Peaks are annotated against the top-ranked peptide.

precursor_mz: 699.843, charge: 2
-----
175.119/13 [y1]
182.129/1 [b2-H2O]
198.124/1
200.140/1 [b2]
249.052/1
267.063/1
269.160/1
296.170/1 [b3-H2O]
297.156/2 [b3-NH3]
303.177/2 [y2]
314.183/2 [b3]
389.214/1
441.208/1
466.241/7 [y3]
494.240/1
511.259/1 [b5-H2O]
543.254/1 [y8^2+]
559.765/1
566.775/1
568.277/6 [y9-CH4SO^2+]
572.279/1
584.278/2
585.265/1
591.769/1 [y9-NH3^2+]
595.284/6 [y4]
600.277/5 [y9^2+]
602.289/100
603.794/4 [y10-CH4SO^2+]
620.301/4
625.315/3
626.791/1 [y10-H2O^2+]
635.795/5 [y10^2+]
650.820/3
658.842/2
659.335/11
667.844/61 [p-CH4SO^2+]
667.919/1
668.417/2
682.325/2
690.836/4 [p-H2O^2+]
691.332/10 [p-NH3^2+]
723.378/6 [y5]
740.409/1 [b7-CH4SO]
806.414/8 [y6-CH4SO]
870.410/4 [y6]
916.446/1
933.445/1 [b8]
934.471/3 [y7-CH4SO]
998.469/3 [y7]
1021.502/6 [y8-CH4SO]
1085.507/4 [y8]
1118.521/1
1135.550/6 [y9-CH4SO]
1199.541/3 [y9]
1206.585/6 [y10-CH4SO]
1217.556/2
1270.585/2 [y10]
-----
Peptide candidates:
- KANSQM(ox)KEYQR, 99%
Modifications: oxidation on M6 | Molecular formula: C57H95N19O20S | Share of listed intensity explained: 56% | Order taken from the database: none

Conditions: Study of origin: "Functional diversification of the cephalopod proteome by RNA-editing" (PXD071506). Species listed for the study: Homo sapiens and Doryteuthis pealeii. Multi-protease digestion for abundance proteomics, phosphopeptide enrichment, and solvent-shift protein stability assays; LC-MS/MS on an Orbitrap Exploris 480. Digested with trypsin. Which instrument and fragmentation? Orbitrap Exploris 480 and HCD.